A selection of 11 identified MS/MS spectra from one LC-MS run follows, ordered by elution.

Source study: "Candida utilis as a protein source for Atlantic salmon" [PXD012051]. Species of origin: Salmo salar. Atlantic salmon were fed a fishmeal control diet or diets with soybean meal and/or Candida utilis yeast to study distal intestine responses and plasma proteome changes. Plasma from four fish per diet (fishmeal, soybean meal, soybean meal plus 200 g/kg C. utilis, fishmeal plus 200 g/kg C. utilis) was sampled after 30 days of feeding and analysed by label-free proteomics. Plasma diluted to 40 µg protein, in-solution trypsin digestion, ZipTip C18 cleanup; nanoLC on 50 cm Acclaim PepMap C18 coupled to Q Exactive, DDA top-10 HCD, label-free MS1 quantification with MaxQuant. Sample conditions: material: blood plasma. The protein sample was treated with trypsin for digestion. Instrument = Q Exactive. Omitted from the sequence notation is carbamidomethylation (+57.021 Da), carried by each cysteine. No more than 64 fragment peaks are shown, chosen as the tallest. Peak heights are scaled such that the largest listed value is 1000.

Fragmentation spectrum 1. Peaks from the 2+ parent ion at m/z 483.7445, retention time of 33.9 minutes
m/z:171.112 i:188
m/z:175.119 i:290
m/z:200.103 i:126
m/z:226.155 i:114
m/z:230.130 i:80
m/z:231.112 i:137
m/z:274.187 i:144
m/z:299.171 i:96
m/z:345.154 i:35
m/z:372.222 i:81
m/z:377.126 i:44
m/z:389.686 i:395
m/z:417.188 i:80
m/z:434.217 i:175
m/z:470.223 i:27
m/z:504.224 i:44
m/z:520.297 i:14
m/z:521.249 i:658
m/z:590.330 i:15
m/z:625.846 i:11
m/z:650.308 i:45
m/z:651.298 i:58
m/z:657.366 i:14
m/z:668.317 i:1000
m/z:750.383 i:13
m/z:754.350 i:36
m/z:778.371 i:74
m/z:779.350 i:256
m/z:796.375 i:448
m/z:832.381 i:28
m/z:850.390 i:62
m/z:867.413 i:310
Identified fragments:
171.11: b2
175.12: y1
200.10: int AQ
274.19: y2
299.17: b3
389.69: y6-H2O^2
417.19: y3-NH3
434.22: y3
504.22: y4-NH3
521.25: y4
650.31: y5-H2O
668.32: y5
778.37: y6-H2O
779.35: y6-NH3
796.38: y6
850.39: y7-NH3
867.41: y7
Candidates:
* VAQFSCVR 99%

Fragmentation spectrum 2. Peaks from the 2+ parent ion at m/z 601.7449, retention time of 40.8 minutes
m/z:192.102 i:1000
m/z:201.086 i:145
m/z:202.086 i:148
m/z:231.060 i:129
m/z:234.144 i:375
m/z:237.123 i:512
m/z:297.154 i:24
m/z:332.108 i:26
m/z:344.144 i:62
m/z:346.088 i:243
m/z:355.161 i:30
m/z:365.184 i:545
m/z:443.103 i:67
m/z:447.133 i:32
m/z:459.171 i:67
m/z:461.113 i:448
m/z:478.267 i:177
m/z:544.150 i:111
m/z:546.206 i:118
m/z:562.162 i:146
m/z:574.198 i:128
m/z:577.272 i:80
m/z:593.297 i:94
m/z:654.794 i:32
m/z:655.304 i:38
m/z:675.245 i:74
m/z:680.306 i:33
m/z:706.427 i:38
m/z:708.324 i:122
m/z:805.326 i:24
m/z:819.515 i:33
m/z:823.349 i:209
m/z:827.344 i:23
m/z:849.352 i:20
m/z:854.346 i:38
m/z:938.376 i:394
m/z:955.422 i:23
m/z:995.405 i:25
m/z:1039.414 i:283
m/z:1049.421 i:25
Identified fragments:
231.06: int DD
234.14: y2
237.12: a2
297.15: y5^2
332.11: int TDD
344.14: int DDI
346.09: int DDD
365.18: y3
447.13: int TDDD
459.17: int DDDI
461.11: int DDDD
478.27: y4
593.30: y5
708.32: y6
805.33: y7-H2O
823.35: y7
938.38: y8
1039.41: y9
Candidates:
* YTDDDDIMSK 99%

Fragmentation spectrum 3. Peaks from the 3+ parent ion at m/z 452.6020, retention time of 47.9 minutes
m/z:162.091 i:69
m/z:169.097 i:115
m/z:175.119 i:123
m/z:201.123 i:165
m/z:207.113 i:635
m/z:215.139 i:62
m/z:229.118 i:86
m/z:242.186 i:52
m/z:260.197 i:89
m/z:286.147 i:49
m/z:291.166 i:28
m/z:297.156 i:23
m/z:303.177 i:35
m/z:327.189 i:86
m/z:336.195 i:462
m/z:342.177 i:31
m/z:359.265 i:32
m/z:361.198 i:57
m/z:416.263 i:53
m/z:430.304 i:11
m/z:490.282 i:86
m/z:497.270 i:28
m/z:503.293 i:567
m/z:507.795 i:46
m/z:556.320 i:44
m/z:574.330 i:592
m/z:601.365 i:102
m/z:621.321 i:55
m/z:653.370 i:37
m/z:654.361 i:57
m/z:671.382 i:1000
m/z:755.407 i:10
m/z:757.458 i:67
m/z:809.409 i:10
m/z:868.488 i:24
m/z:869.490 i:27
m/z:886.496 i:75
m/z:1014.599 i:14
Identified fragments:
201.12: a2
229.12: b2
242.19: y2-H2O
260.20: y2
291.17: b5-H2O^2
359.27: y3
430.30: y4
507.80: y10^2
601.37: y6
757.46: y8
868.49: y9-H2O
869.49: y9-H2O+i
886.50: y9
1014.60: y10
Candidates:
* VELKEGVGNAVLK 90%
Looks chimeric with: SFPASLQR/2 at m/z 453.24, with y1 175.12, y2 303.18, y3 416.26, y4 503.29, y5 574.33, y6 671.38

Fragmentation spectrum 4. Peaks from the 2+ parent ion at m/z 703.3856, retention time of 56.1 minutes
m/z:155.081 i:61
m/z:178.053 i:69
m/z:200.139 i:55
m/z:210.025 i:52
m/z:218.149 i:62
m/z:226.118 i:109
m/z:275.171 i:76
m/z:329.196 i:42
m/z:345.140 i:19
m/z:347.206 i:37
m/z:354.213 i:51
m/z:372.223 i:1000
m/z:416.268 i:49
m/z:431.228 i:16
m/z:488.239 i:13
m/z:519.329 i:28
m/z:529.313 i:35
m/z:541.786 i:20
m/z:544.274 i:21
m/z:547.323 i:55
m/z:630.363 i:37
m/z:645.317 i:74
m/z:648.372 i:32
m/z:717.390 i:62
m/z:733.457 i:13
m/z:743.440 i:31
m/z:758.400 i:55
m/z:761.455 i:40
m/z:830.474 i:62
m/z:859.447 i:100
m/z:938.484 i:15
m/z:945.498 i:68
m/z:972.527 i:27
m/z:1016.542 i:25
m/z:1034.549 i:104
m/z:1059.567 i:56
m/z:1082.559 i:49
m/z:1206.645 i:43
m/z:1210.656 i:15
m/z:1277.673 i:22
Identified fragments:
155.08: int PG
200.14: b2
218.15: y2
226.12: int PGA
275.17: y3
329.20: b3-H2O
347.21: b3
354.21: y4-H2O
372.22: y4
519.33: a5
529.31: b5-H2O
544.27: y6
547.32: b5
630.36: b6-H2O
645.32: y7
648.37: b6
733.46: a7
743.44: b7-H2O
758.40: y8
761.46: b7
859.45: y9
972.53: y10
1016.54: b10-H2O
1034.55: b10
1059.57: y11
1206.65: y12
1277.67: y13
Candidates:
* KAFSLTITGDPGAK 99%

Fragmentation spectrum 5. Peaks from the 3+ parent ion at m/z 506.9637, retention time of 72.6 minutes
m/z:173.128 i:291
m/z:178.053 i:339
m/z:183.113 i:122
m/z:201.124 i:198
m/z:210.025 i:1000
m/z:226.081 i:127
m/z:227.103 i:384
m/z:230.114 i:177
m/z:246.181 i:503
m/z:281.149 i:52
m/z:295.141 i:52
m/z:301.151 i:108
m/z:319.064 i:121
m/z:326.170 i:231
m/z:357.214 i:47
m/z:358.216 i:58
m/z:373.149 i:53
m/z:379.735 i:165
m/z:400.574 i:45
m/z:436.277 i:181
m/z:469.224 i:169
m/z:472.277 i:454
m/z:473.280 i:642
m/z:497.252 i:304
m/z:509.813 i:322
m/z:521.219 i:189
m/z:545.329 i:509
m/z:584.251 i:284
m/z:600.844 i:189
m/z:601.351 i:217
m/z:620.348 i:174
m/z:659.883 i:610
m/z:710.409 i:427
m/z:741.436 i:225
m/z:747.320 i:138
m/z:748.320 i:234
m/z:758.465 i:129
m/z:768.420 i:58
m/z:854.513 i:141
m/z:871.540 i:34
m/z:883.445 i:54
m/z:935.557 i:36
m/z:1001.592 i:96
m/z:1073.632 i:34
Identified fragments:
173.13: a2
183.11: b2-H2O
201.12: b2
301.15: int TQA
379.74: y7^2
436.28: y8^2
509.81: y9^2
545.33: y10^2
600.84: y11-NH3^2
601.35: y11-NH3^2+i
659.88: y12^2
710.41: y13^2
741.44: y7-NH3
758.47: y7
854.51: y8-NH3
871.54: y8
1001.59: y9-NH3
Candidates:
* VTTQAFIGLSGLRR 90%

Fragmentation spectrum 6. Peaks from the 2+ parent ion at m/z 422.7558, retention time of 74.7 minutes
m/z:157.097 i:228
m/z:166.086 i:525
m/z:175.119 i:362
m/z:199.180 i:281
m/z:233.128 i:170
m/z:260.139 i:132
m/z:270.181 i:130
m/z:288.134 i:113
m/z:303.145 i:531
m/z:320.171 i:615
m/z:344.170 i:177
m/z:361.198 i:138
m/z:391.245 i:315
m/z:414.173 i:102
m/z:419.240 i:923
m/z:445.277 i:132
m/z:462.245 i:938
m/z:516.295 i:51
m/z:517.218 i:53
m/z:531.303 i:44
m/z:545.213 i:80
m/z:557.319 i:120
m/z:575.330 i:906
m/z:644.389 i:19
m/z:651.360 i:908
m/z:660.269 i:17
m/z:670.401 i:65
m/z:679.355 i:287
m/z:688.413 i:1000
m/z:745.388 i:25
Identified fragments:
157.10: b2
175.12: y1
260.14: int TW-CO
270.18: b3
288.13: int TW
344.17: y2-NH3
361.20: y2
462.25: y3
557.32: y4-H2O
575.33: y4
688.41: y5
Candidates:
* GVLLTWR 99%

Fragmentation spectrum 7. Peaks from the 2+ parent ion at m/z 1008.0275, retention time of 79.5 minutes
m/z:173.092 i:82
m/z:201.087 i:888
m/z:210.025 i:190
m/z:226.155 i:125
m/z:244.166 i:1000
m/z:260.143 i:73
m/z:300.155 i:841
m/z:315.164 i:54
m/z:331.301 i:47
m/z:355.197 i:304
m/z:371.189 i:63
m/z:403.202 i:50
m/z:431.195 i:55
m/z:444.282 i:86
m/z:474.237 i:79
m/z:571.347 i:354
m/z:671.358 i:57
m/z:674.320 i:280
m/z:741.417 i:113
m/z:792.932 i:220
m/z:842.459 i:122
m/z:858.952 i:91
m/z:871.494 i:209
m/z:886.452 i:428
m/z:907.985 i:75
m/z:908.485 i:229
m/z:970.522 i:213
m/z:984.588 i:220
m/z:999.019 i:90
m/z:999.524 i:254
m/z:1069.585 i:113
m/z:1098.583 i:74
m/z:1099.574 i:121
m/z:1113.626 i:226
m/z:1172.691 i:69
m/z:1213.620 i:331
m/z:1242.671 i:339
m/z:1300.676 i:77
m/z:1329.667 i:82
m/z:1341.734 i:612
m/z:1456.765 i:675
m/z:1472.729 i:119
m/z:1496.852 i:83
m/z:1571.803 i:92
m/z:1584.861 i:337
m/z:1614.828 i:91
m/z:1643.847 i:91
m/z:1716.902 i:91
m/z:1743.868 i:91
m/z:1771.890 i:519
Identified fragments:
173.09: a2
201.09: b2
226.16: y2-H2O
244.17: y2
260.14: int MK
300.16: b3
355.20: y3-H2O
403.20: a4
431.20: b4
474.24: int VMKD
674.32: b6
792.93: y13^2
871.49: y7
886.45: b15^2
907.99: y15^2
984.59: y8
999.02: precursor-H2O^2
999.52: precursor-NH3^2
1113.63: y9
1242.67: y10
1341.73: y11
1456.77: y12
1584.86: y13
1771.89: b15
Candidates:
* AEVMKDVEELRTQLEPK 99%

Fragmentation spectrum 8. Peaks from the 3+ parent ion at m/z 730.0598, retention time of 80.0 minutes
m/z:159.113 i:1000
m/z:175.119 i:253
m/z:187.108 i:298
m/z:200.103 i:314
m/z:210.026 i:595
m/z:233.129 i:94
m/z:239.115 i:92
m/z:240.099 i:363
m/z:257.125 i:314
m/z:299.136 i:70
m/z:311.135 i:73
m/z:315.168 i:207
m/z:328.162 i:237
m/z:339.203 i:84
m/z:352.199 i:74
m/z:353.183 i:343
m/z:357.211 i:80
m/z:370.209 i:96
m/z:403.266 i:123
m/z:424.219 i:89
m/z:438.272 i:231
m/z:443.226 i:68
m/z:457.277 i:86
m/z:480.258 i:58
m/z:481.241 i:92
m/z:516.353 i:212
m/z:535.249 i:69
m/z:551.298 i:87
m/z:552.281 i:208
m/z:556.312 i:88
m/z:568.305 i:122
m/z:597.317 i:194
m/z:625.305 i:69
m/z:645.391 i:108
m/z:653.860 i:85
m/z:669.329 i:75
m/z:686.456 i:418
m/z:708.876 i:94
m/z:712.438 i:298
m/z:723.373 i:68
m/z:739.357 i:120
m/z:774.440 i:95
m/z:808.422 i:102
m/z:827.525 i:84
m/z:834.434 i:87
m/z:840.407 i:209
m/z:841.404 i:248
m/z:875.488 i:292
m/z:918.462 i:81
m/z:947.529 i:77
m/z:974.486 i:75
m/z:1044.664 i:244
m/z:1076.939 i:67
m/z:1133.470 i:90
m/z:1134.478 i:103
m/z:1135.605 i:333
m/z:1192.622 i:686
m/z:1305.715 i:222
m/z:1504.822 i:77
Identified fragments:
159.11: a2
187.11: b2
315.17: b3
328.16: int QAQ
370.21: int QQL
403.27: y3
443.23: b4
516.35: y4
556.31: b5
568.31: y9^2
645.39: y5
708.88: y12-NH3^2
774.44: y6
808.42: y14-NH3^2
875.49: y7
1135.61: y9
1192.62: y10
1305.72: y11
1504.82: y13
Candidates:
* SVQQLQAQLGPYTEELKQK 99%

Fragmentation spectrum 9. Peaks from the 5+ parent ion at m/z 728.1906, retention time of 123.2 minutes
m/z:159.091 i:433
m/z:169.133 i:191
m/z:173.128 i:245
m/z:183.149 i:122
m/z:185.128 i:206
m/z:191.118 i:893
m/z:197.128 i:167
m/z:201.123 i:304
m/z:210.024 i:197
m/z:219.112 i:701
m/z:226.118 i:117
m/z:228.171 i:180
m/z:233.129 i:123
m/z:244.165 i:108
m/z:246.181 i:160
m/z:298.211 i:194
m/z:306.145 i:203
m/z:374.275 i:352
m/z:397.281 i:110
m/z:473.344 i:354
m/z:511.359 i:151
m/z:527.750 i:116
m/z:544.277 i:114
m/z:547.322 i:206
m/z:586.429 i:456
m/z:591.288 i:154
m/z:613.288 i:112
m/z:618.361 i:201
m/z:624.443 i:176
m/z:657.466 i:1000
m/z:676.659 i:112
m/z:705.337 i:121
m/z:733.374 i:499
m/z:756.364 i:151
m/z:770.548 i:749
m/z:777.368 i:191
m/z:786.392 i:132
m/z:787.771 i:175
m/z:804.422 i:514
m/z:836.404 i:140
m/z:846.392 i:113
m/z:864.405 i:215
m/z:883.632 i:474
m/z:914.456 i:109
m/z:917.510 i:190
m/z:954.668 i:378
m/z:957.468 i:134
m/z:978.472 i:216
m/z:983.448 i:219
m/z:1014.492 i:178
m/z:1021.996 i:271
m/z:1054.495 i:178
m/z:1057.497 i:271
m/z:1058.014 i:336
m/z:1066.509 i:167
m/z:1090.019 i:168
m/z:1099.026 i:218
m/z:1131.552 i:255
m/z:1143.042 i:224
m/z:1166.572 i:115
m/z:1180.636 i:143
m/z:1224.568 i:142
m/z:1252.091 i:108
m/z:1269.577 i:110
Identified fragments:
159.09: immonium W
169.13: int PV-CO
185.13: int AL
191.12: a2
197.13: int PV
219.11: b2
226.12: int PQ
228.17: y2-H2O
246.18: y2
298.21: int ALL
306.15: b3
374.28: y3
397.28: int LALV
473.34: y4
586.43: y5
591.29: int PQLDH
657.47: y6
770.55: y7
777.37: int PQLDHW
883.63: y8
954.67: y9
1058.01: b19-NH3^2
1066.51: b19^2
1252.09: b23-NH3^2
Candidates:
* FASPQLDHWPVPGGHQYTLEATSYALLALVKVK 90%

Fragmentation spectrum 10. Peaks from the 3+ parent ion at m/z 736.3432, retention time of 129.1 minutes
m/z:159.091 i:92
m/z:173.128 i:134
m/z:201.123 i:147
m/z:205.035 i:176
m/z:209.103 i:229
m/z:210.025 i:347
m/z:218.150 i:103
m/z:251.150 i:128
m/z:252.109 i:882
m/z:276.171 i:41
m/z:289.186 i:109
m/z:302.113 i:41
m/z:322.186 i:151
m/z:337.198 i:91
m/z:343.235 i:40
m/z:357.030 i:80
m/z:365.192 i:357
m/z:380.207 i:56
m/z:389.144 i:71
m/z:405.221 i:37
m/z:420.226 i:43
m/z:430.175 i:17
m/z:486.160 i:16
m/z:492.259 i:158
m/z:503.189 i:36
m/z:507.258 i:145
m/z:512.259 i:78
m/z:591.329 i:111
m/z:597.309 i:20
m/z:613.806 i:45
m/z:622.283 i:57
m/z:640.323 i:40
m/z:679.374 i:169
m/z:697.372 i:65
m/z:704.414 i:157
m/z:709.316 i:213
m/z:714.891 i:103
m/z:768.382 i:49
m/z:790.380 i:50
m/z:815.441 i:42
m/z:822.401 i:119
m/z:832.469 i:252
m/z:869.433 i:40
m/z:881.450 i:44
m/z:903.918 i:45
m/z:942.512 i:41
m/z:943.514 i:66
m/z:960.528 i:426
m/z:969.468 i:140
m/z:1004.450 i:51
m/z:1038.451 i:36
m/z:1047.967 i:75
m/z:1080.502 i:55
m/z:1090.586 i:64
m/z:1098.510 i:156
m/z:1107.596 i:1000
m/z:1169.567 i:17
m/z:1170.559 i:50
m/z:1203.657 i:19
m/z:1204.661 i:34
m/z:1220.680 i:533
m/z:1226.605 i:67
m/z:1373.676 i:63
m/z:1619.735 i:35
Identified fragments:
159.09: immonium W
173.13: a2
201.12: b2
218.15: y2
289.19: y3
389.14: int SWD
420.23: y4
503.19: int NSWD
507.26: y5
613.81: y11^2
622.28: y6
709.32: y7
822.40: y8
969.47: y9
1038.45: y18-H2O^2
1080.50: y10-H2O
1098.51: y10
1226.61: y11
1373.68: y12
1619.74: y14
Candidates:
* ISNSWDMFKEFLSDSMAAK 99%

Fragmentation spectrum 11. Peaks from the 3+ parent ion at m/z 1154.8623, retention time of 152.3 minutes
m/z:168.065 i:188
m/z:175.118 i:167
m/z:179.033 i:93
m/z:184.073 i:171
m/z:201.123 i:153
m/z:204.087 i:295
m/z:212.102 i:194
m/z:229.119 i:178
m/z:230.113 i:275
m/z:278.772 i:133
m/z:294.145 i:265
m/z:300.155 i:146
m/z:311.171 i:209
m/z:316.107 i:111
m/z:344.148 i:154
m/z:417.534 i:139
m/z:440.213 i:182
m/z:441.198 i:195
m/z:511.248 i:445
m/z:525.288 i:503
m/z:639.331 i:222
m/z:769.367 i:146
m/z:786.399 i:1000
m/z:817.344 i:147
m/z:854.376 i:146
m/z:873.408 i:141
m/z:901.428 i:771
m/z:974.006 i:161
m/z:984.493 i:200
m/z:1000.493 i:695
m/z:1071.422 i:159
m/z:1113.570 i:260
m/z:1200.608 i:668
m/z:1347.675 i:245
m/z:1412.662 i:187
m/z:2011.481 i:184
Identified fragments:
175.12: y1
201.12: int TV
212.10: b2-H2O
229.12: int VE
230.11: b2
300.16: int VEA
311.17: b3-H2O
440.21: b4-H2O
441.20: b4-NH3
511.25: b5-H2O
525.29: y4
639.33: y5
769.37: y6-NH3
786.40: y6
901.43: y7
1000.49: y8
1113.57: y9
1200.61: y10
1347.68: y11
Candidates:
* QTVEAM[+15.9949]QTILDDLTM[+15.9949]DDYFSIVDFNHNVR 90%